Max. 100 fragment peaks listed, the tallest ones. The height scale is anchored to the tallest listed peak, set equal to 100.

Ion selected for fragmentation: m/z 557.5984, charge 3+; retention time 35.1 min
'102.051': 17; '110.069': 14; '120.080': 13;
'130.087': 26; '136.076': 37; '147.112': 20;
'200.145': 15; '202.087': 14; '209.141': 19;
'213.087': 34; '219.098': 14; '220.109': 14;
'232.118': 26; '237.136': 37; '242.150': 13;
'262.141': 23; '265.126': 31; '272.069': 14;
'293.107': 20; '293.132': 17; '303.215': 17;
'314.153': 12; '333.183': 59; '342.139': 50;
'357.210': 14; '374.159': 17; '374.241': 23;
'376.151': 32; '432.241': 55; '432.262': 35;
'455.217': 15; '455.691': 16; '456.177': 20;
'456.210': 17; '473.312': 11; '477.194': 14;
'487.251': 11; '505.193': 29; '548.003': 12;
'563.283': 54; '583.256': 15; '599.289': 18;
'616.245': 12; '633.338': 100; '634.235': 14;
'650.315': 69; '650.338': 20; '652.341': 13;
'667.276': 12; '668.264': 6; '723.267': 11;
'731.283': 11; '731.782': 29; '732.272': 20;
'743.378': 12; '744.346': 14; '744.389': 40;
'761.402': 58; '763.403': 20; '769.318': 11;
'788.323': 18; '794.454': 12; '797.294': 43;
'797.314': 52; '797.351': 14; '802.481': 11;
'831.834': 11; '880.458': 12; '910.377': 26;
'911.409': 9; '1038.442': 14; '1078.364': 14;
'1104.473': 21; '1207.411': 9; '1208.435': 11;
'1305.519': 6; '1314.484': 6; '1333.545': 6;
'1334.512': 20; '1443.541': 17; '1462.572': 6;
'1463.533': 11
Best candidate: YEYPDELQC(+57.02)VNLK (confidence 99%)
Elemental formula: C74H111N17O25S | Matched intensity: 29% | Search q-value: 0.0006 | Measured neutral mass: 1669.773 Da
Ions assigned: 130.09 y1-NH3, 136.08 imm(Y), 147.11 y1, 293.11 b2, 357.21 y3-NH3, 374.24 y3, 376.15 int YPD, 455.22 int PDEL, 456.18 b3, 473.31 y4, 505.19 int EYPD, 599.29 y10-H2O++, 633.34 y5, 668.26 b5, 761.40 y6, 797.29 b6, 910.38 b7, 1038.44 b8

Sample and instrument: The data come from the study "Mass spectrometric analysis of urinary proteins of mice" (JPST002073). The sample comes from Mus musculus. Mouse urinary proteins analysed by semiquantitative LC-MS/MS on a TripleTOF 5600. Digestion was done with trypsin. MS used: TripleTOF 5600.